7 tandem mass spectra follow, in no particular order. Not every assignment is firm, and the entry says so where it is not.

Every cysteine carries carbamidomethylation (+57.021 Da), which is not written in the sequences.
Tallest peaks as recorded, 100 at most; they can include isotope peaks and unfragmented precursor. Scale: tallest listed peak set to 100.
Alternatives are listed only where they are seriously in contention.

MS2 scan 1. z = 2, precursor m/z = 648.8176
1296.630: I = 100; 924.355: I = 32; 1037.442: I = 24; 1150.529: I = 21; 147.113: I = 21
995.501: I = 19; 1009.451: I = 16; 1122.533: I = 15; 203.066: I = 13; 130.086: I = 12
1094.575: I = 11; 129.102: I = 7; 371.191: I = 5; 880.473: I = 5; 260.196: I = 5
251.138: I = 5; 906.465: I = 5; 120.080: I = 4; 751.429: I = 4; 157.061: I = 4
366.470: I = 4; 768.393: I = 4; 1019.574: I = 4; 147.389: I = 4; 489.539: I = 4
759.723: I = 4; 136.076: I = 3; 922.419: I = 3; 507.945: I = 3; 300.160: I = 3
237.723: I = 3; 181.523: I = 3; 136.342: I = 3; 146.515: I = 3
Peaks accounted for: nothing assigned
Leading candidate: unassigned

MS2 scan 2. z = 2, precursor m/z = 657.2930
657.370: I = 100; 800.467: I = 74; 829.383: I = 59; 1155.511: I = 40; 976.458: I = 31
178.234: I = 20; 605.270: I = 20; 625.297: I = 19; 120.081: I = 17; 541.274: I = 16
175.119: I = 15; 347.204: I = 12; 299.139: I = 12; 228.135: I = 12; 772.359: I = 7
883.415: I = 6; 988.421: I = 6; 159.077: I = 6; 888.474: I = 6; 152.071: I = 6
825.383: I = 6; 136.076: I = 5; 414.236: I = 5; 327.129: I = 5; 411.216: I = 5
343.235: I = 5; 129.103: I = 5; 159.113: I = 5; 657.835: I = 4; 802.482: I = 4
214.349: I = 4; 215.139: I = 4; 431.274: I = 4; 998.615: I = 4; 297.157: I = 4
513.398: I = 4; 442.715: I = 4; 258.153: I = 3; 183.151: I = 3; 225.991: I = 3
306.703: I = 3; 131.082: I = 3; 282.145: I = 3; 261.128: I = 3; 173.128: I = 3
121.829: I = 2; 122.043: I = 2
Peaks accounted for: nothing assigned
Leading candidate: unknown

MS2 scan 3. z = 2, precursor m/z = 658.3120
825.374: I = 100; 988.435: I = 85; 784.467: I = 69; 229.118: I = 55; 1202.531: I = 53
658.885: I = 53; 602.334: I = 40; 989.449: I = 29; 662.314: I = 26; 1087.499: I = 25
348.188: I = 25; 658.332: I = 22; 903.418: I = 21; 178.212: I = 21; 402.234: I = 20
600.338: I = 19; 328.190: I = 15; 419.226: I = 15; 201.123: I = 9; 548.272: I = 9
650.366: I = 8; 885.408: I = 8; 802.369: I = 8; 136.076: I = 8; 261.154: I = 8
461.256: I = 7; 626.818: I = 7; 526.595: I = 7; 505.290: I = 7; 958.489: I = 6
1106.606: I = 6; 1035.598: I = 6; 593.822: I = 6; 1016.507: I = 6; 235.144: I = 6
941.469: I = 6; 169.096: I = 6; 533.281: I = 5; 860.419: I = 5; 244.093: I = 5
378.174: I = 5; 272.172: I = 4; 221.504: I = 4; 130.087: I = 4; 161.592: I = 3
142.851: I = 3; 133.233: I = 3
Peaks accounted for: nothing assigned
Leading candidate: unassigned

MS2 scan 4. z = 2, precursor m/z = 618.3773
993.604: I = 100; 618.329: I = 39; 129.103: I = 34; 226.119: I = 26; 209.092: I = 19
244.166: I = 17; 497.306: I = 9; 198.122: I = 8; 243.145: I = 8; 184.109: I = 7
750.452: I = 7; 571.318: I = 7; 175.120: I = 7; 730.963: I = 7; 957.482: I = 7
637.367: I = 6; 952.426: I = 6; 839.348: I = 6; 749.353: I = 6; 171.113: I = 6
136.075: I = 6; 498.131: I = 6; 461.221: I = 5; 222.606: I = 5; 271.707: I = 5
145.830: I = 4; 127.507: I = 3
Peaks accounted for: nothing assigned
Leading candidate: unknown

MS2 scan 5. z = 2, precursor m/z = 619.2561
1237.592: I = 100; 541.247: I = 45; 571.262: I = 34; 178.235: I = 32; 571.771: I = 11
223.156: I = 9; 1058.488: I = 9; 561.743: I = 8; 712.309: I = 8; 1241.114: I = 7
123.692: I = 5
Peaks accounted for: nothing assigned
Leading candidate: unassigned

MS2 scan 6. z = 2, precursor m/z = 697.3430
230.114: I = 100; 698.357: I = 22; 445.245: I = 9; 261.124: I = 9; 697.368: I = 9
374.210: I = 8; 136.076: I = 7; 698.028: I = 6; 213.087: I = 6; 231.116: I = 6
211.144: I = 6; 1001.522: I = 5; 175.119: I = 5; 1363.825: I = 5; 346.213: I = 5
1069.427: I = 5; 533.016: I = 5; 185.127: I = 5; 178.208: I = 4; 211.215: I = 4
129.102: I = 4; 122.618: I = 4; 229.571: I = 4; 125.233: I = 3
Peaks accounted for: nothing assigned
Leading candidate: not identified

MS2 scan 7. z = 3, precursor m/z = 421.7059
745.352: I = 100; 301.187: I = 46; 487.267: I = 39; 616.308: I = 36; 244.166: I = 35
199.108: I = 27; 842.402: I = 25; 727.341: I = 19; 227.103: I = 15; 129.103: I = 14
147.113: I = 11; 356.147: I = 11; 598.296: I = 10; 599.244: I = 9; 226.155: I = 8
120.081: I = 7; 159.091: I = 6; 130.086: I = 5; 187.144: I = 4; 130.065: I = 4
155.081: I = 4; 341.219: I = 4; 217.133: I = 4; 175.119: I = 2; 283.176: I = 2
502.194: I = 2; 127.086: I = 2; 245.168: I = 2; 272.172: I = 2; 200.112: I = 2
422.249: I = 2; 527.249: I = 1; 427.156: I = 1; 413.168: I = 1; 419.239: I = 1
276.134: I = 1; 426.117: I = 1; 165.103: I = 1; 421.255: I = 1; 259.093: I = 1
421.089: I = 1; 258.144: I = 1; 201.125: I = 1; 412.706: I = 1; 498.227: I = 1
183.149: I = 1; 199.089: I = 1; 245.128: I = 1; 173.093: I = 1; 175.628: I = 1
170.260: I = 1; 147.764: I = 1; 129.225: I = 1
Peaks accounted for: nothing assigned
Leading candidate: unidentified

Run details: Species in the dataset: Spodoptera frugiperda and Trichoplusia ni. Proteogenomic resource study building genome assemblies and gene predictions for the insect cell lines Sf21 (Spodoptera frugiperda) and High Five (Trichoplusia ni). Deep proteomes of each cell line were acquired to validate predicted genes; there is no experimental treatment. The proteins underwent trypsin digestion. Charge deconvolution was applied to those fragments whose charge was readable.